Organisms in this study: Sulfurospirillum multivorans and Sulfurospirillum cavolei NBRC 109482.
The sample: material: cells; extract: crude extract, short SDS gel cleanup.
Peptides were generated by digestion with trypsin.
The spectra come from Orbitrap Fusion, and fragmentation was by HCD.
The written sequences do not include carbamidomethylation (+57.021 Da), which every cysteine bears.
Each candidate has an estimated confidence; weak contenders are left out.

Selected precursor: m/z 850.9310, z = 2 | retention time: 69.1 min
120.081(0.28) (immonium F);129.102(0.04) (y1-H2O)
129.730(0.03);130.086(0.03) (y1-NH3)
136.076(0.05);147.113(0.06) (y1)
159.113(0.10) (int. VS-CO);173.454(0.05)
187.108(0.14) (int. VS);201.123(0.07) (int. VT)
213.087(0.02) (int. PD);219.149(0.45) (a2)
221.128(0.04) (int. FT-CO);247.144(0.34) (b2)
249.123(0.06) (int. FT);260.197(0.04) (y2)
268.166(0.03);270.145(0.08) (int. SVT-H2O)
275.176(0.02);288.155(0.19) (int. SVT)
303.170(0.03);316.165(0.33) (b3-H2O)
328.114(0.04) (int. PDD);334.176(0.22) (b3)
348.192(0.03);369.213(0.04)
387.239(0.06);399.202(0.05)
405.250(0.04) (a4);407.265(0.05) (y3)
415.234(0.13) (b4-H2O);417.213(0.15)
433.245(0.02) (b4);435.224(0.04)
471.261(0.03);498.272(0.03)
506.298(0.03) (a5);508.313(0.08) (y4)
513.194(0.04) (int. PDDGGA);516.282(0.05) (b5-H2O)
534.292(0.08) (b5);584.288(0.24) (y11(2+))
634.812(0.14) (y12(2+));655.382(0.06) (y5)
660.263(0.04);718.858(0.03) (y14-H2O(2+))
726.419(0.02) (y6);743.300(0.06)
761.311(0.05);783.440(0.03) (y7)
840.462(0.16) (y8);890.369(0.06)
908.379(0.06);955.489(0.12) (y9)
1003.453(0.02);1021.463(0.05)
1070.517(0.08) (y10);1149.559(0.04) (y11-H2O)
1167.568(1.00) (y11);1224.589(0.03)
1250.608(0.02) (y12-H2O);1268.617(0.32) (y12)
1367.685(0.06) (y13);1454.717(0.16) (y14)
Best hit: FVSVTPDDGGAFTFIK, 99%
Mods: none; Calculated mass: 1699.8457 Da; Protein match: Succinyl-diaminopimelate desuccinylase (dapE, A0AA86AK03); Order not fixed by the main ion series: F1-V2